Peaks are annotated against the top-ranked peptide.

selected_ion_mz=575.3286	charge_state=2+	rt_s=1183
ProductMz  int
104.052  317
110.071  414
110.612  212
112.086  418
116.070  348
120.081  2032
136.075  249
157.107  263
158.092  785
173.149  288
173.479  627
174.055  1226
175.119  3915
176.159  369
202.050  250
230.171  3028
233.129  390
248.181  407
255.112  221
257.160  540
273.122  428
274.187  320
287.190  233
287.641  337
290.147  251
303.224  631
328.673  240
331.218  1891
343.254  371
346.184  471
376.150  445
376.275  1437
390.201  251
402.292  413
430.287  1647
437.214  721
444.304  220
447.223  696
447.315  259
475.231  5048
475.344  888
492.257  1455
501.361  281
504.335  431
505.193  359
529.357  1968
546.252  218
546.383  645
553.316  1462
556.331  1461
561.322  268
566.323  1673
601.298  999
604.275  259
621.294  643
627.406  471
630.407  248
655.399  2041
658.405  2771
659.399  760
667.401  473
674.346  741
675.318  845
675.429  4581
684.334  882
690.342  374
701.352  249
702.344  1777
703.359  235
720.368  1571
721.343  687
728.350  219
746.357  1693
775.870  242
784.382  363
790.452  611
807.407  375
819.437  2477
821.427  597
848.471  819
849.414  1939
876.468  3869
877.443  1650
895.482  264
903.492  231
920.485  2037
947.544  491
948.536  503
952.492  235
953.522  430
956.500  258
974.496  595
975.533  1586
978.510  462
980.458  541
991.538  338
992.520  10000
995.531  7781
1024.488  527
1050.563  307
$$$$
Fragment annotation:
175.119 → y1
274.187 → y2
492.257 → y3
621.294 → y4
720.368 → y5
819.437 → y6
331.218 → b1
430.287 → b2
529.357 → b3
658.405 → b4
876.468 → b5
975.533 → b6
157.107 → y1-H2O
158.092 → y1-NH3
257.160 → y2-NH3
475.231 → y3-NH3
604.275 → y4-NH3
303.224 → a1
402.292 → a2
501.361 → a3
630.407 → a4
848.471 → a5
947.544 → a6
566.323 → parent-H2O 2+
112.086 → imm R-NH3
230.171 → whole tag
Plausible peptides:
1. [+229.1629]-TVVEW[+31.9898]VR (fairly high)
Theoretical neutral mass: 1148.6393 Da
Precursor mass error: +2.9 ppm
Share of listed intensity explained: 37%
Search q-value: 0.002
Protein's organism: Chlamydomonas reinhardtii
Precursor neutral mass: 1148.643 Da

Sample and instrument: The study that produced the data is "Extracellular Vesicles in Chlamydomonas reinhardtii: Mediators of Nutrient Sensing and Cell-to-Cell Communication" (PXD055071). Source species: Chlamydomonas reinhardtii. Sample details: material: extracellular vesicles from culture medium. Digestion enzyme: trypsin. Instrument used: Orbitrap Fusion. Fragmentation used: HCD.